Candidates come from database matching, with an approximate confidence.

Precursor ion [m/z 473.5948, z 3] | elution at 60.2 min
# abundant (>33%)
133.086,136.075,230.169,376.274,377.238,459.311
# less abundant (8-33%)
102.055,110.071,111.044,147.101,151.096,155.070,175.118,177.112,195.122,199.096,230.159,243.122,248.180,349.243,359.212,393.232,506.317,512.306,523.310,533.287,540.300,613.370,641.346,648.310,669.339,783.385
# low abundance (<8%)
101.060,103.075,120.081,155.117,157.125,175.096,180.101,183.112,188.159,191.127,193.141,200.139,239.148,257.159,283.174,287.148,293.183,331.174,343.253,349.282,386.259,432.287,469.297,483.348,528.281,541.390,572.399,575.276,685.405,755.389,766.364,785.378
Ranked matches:
- (+229.16)-FYENIM(+15.99)K(+229.16) - confident, 99%
Mods: a TMT 6/10/11-plex tag on the N-terminus, oxidation on M6 and a TMT 6/10/11-plex tag on K7; Molecular formula: C60[13C]8H105N11[15N]2O17S; Calculated monoisotopic mass: 1417.7681 Da; Bond coverage: 6 of 6; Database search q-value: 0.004; From protein: Dedicator of cytokinesis protein 2 (Dock2, Q8C3J5); Position in protein: 1327-1333; Taxon: Mus musculus; Neutral mass: 1417.763 Da; Order taken from the database: none
Peak identities: 102.06: immonium E, 120.08: immonium F, 136.08: immonium Y, 230.17: cleaved tag, 349.24: a1, 376.27: y1, 377.24: b1, 459.31: y2-64, 512.31: a2, 523.31: y2, 540.30: b2, 572.40: y3-64, 641.35: a3, 669.34: b3, 755.39: a4, 766.36: b4-17, 783.39: b4

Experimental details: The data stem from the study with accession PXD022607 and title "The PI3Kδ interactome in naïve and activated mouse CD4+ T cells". The material is from Mus musculus. Sample conditions: material: CD4+ T cell blasts; extract: streptavidin affinity purification; mixed: p110δ-AviTag vs control pull-down, unstimulated vs TCR-stimulated. Digestion protease: trypsin. Which instrument and fragmentation? Q Exactive Plus and HCD.